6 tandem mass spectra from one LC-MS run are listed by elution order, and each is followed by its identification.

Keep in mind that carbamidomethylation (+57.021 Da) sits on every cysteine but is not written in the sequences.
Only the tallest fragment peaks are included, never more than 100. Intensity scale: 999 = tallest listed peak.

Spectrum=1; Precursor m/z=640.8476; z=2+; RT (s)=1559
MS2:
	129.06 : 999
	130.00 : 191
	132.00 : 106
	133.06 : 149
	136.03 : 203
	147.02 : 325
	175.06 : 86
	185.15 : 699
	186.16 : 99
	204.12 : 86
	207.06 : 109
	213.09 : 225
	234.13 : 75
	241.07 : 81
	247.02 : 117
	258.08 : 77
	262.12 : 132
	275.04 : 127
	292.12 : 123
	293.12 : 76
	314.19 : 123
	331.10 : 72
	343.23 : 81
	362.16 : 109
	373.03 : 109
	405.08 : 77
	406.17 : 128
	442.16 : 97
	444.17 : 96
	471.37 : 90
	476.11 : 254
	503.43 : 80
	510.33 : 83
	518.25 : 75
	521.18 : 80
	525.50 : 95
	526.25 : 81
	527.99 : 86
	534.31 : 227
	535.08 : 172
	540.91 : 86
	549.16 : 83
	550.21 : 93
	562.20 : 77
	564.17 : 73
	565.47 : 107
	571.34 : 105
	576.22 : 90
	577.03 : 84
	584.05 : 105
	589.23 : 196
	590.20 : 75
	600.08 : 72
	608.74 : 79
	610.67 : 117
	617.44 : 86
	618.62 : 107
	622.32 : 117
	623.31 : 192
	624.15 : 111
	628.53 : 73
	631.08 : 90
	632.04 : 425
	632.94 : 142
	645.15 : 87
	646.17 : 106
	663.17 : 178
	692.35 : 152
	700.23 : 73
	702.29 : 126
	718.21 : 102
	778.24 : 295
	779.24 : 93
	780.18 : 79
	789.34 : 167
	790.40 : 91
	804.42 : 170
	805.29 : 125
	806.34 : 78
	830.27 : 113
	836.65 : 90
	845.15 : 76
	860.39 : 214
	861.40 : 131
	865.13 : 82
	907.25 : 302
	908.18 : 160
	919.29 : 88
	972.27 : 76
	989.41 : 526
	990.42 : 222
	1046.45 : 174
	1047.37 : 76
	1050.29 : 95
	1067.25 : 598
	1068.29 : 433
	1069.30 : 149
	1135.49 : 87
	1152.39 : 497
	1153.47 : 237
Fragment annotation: y(1)+ +K 147.02; y(3)+ +SQ 362.16; y(4)+ +N 476.11; y(5)+ +I 589.23; y(6)+ +L 702.29; y(7)+ +S 789.34; y(8)+ +A 860.39; y(9)+ +E 989.41; y(10)+ +Y 1152.39; b(2)+ +KY 292.12; b(6)+ 692.35; b(8)+ +IN 919.29; y(1)-H2O+ 129.06; y(2)-NH3+ 258.08; y(10)-NH3+ 1135.49; b(5)-NH3+ 562.20; y(2)+ or b(2)-NH3+ 275.04; precursor-H2O++ 632.04; imm. Y 136.03; y(5)+ iso1 590.20; y(7)+ iso1 790.40; y(8)+ iso1 861.40; y(9)+ iso1 990.42; y(10)+ iso1 1153.47
ID: KYEASLINSQK
Confidence in the match: 0.99
Mass error: +2.7 ppm
Intensity explained: 36%
Backbone bonds with an ion: 9 of 10
From protein: Uncharacterized protein (A0A913WWE5)
Location: 249-259

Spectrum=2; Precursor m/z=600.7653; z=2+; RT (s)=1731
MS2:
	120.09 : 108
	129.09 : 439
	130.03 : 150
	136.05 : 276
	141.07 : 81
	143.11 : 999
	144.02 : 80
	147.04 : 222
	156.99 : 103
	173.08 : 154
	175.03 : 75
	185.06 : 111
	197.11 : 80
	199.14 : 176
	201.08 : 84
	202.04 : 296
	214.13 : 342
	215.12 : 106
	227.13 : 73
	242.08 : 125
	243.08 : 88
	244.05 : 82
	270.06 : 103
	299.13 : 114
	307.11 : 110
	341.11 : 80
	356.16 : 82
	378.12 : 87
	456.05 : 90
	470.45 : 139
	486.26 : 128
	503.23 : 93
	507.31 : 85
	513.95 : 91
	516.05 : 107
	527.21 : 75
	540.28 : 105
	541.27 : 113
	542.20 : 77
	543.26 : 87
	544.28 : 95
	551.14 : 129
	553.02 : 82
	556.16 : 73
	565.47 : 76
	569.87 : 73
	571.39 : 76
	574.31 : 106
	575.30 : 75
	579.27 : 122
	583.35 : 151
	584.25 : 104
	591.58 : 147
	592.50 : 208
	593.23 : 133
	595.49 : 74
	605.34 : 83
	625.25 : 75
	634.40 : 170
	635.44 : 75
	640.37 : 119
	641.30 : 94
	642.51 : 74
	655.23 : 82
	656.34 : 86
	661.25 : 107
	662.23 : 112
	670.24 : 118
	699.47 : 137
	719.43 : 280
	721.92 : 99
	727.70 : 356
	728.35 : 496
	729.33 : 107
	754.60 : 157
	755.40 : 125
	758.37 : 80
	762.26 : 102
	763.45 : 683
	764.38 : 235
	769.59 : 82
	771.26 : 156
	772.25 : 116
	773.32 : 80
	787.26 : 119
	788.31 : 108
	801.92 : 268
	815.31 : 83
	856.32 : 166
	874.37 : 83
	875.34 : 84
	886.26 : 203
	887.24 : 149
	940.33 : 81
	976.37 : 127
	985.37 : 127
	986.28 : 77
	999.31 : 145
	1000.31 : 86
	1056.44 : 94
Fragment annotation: y(1)+ +K 147.04; y(2)+ +C 307.11; y(3)+ +A 378.12; y(4)+ +Y 541.27; y(5)+ +E 670.24; y(6)+ +T 771.26; y(7)+ +D 886.26; y(8)+ +L 999.31; b(2)+ +SN 202.04; y(1)-H2O+ 129.09; b(2)-NH3+ 185.06; imm. Y 136.05; y(8)+ iso1 1000.31
ID: SNLDTEYACK
Confidence in the match: 0.90
Mass error: +2.7 ppm
Intensity explained: 17%
Backbone bonds with an ion: 8 of 9
From protein: FERM domain-containing protein (A0A913XEA2)
Location: 8-17

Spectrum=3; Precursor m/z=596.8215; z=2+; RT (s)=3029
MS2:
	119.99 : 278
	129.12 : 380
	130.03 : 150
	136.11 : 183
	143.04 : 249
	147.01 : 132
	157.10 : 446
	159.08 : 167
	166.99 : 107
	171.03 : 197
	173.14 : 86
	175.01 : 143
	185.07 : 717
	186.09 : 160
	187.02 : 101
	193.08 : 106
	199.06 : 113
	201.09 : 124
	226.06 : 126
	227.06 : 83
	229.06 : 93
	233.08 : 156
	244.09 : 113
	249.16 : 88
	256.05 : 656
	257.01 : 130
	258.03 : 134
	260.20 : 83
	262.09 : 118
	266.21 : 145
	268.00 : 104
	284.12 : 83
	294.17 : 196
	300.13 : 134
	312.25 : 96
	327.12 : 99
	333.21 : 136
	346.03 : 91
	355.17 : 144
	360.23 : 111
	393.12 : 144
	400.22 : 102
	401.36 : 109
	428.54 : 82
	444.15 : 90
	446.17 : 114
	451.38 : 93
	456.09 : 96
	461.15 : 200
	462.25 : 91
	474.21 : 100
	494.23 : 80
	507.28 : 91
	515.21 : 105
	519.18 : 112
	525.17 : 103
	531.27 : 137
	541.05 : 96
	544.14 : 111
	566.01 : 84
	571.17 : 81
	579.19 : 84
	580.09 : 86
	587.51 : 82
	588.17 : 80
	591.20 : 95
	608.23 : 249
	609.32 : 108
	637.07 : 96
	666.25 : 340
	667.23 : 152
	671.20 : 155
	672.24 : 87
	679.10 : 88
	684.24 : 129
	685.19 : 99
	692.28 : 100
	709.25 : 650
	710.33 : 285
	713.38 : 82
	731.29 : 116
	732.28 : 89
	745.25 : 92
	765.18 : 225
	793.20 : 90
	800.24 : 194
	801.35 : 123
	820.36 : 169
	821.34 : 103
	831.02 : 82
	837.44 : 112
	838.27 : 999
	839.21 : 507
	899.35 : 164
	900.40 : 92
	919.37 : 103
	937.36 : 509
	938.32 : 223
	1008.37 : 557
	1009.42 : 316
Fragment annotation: y(1)+ +R 175.01; y(3)+ +AN 360.23; y(4)+ +T 461.15; y(5)+ +F 608.23; y(6)+ +T 709.25; y(7)+ +E 838.27; y(8)+ +V 937.36; y(9)+ +A 1008.37; b(2)+ +AL 185.07; b(3)+ +A 256.05; b(4)+ +V 355.17; y(4)-NH3+ 444.15; y(5)-NH3+ 591.20; y(6)-NH3+ 692.28; y(8)-H2O+ 919.37; b(2)-H2O+ 166.99; a(2)+ 157.10; a(4)+ 327.12; imm. F 119.99; y(5)+ iso1 609.32; y(6)+ iso1 710.33; y(7)+ iso1 839.21; y(8)+ iso1 938.32; y(9)+ iso1 1009.42
ID: ALAVETFTANR
Confidence in the match: 0.99
Mass error: +3.1 ppm
Intensity explained: 45%
Backbone bonds with an ion: 8 of 10
From protein: Leukotriene A(4) hydrolase (A0A913X2L6)
Location: 590-600

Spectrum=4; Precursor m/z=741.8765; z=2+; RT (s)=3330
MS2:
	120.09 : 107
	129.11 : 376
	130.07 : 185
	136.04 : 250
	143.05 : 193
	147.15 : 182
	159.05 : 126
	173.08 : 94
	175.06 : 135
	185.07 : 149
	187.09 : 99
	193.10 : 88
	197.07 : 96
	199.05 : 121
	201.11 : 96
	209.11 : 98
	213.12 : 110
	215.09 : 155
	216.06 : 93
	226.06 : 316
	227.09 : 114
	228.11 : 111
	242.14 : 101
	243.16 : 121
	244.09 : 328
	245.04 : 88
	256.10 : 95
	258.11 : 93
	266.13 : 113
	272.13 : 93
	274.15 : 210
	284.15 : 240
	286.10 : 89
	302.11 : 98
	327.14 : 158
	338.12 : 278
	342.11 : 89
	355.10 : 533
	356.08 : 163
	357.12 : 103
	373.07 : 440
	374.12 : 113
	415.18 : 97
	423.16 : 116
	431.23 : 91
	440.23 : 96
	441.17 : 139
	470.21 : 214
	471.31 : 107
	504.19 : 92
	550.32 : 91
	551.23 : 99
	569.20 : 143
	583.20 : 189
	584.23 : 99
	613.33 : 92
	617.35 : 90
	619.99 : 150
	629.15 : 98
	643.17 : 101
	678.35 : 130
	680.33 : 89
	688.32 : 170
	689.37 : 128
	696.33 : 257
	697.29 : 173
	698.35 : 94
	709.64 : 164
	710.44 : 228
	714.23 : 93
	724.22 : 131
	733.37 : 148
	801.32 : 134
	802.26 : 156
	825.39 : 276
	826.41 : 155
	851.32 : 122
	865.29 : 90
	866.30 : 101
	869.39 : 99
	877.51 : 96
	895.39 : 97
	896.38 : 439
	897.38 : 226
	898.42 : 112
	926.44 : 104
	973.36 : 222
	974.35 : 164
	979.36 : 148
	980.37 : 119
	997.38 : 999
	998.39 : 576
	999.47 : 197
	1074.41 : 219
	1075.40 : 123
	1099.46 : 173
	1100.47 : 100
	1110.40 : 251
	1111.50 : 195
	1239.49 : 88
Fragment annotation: y(1)+ +K 147.15; y(2)+ +H 284.15; y(3)+ +A 355.10; y(4)+ +D 470.21; y(5)+ +L 583.20; y(6)+ +L 696.33; y(7)+ +E 825.39; y(8)+ +A 896.38; y(9)+ +T 997.38; y(11)+ +EI 1239.49; b(2)+ +EN 244.09; b(3)+ +E 373.07; y(1)-H2O+ 129.11; y(2)-H2O+ 266.13; y(3)-NH3+ 338.12; y(6)-H2O+ 678.35; b(2)-H2O+ 226.06; b(5)-H2O+ 569.20; y(10)+ or b(10)-H2O+ 1110.40; b(3)+ iso1 374.12; y(7)+ iso1 826.41; y(8)+ iso1 897.38; y(9)+ iso1 998.39
ID: ENEITAELLDAHK
Confidence in the match: 0.99
Mass error: +1.5 ppm
Intensity explained: 42%
Backbone bonds with an ion: 11 of 12
From protein: Uncharacterized protein (A0A913WWE5)
Location: 2552-2564

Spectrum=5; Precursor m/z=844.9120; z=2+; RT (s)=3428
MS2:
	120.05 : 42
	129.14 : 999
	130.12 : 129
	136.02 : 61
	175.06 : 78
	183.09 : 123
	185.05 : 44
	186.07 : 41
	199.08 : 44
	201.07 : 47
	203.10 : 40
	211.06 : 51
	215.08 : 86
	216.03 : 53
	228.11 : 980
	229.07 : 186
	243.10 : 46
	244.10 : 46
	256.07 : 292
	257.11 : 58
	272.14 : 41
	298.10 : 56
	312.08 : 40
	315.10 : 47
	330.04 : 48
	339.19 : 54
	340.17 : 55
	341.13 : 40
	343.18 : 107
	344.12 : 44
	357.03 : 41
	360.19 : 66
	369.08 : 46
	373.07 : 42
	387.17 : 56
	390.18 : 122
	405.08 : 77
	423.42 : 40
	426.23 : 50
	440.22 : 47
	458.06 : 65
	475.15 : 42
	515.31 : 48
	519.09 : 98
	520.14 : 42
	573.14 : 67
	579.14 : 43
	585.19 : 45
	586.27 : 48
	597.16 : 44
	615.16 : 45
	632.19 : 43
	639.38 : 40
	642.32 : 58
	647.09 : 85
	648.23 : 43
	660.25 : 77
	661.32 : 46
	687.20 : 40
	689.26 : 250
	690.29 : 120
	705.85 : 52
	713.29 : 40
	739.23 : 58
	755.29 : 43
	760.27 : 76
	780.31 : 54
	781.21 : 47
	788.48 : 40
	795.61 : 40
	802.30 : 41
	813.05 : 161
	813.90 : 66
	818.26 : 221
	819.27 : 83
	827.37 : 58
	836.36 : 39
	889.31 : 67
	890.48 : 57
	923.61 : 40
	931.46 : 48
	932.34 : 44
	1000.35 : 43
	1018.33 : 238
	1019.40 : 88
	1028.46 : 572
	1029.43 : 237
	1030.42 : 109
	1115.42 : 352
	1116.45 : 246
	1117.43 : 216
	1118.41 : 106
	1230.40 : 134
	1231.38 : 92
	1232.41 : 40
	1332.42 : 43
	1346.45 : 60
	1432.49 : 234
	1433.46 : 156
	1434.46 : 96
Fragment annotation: y(1)+ +R 175.06; y(3)+ +AN 360.19; y(4)+ +D 475.15; y(6)+ +TA 647.09; y(7)+ +L 760.27; y(8)+ +E 889.31; y(9)+ +E 1018.33; b(2)+ +EL 243.10; y(2)-NH3+ 272.14; y(3)-NH3+ 343.18; b(3)-H2O+ 339.19; b(3)-NH3+ 340.17; b(4)-H2O+ 426.23; a(2)+ 215.08; y(6)+ iso1 648.23; y(9)+ iso1 1019.40
ID: ELNSQVEELTADANR
Confidence in the match: 0.90
Mass error: +4.8 ppm
Intensity explained: 12%
Backbone bonds with an ion: 8 of 14
From protein: non-specific serine/threonine protein kinase (A0A913YF68)
Location: 783-797

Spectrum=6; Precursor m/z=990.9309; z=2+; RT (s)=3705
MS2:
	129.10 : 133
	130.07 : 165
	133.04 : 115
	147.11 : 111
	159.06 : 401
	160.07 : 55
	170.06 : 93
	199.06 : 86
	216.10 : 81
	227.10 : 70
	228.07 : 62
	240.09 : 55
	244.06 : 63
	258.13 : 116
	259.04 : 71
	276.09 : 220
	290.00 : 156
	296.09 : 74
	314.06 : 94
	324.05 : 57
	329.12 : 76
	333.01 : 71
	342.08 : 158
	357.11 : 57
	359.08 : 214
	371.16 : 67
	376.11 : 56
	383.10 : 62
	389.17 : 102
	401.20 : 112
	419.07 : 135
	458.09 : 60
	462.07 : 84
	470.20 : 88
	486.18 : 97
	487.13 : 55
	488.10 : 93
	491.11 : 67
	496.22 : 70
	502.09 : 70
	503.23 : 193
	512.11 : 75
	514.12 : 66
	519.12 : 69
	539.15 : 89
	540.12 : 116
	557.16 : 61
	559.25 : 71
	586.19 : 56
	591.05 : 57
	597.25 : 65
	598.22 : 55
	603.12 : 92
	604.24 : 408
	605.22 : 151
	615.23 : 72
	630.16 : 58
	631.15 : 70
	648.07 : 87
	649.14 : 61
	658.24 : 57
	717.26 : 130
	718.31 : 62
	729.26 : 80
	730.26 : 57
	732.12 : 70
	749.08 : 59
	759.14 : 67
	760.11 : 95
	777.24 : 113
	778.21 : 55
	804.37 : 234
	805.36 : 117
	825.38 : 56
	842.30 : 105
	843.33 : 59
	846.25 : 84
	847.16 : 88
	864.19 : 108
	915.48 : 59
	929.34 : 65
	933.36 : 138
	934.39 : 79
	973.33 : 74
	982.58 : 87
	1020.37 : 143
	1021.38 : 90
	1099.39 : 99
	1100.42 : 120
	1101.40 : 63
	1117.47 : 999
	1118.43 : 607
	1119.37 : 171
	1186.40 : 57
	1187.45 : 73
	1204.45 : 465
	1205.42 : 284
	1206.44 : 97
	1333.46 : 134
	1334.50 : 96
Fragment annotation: y(1)+ +K 147.11; y(2)+ +E 276.09; y(3)+ +L 389.17; y(4)+ +N 503.23; y(5)+ +T 604.24; y(6)+ +I 717.26; y(7)+ +S 804.37; y(8)+ +E 933.36; y(9)+ +S 1020.37; y(10)+ +P 1117.47; y(10)++ 559.25; y(11)+ +S 1204.45; y(12)+ +E 1333.46; b(2)+ +WG 244.06; b(3)+ +D 359.08; b(4)+ +C 519.12; b(5)+ +E 648.07; b(6)+ +E 777.24; b(7)+ +S 864.19; y(1)-H2O+ 129.10; y(2)-H2O+ 258.13; y(3)-H2O+ 371.16; y(4)-NH3+ 486.18; y(5)-H2O+ 586.19; y(8)-H2O+ 915.48; y(10)-NH3+ 1100.42; y(11)-NH3+ 1187.45; b(5)-H2O+ 630.16; b(6)-H2O+ 759.14; b(7)-H2O+ 846.25; a(2)+ 216.10; a(4)+ 491.11; a(6)+ 749.08; y(5)+ iso1 605.22; y(6)+ iso1 718.31; b(6)+ iso1 778.21; y(7)+ iso1 805.36; y(8)+ iso1 934.39; y(9)+ iso1 1021.38; y(10)-NH3+ iso1 1101.40; y(10)+ iso1 1118.43; y(11)+ iso1 1205.42; y(12)+ iso1 1334.50
ID: WGDCEESPSESITNLEK
Confidence in the match: 0.99
Mass error: +2.7 ppm
Intensity explained: 57%
Backbone bonds with an ion: 15 of 16
From protein: FERM domain-containing protein (A0A913X903)
Location: 134-150

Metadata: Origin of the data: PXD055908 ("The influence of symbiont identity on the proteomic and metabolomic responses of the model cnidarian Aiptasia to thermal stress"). Sample organism: Exaiptasia diaphana. Sample details: material: host tissue fraction (symbionts removed). Digestion: trypsin. The mass spectrometer used was Orbitrap Fusion Lumos, with HCD as the fragmentation method. Fragment m/z values are accurate only to about 0.5.